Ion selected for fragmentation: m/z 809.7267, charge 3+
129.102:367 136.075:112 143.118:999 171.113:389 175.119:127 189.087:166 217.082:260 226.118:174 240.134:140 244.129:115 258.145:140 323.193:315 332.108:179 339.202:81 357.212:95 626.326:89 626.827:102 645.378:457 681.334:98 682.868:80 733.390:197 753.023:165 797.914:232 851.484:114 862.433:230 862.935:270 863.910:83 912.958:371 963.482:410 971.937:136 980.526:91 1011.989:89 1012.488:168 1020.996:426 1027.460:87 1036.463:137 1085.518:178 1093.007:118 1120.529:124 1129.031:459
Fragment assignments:
- 143.118: a2
- 171.113: b2
- 175.119: y1
- 189.087: SE-28 internal
- 217.082: SE internal
- 226.118: GSV-18 internal
- 240.134: b3-18
- 244.129: GSV internal
- 258.145: b3
- 323.193: y6^2
- 332.108: SED internal
- 626.326: y11^2
- 626.827: y11^2 isotope
- 645.378: y6
- 682.868: y12^2
- 733.390: y13^2
- 753.023: y20^3
- 797.914: y14^2
- 862.433: y15^2
- 862.935: y15^2 isotope
- 912.958: y16^2
- 963.482: y17^2
- 1011.989: y18-18^2
- 1012.488: y18-17^2
- 1020.996: y18^2
- 1085.518: y19^2
- 1120.529: y20-17^2
- 1129.031: y20^2
Candidate: GLSEDTTEETLKESFDGSVRAR, 99%
Formula: C100H163N29O41
Theoretical neutral mass: 2426.1561 Da
Error: +0.9 ppm
Intensity explained: 82%
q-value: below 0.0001
Taxon: Homo sapiens

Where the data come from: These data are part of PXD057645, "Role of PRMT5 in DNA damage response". Material from Homo sapiens was analysed. The sample: treatment: untreated. The proteins underwent trypsin digestion. The mass spectrometer used was Orbitrap Exploris 240, with HCD as the fragmentation method.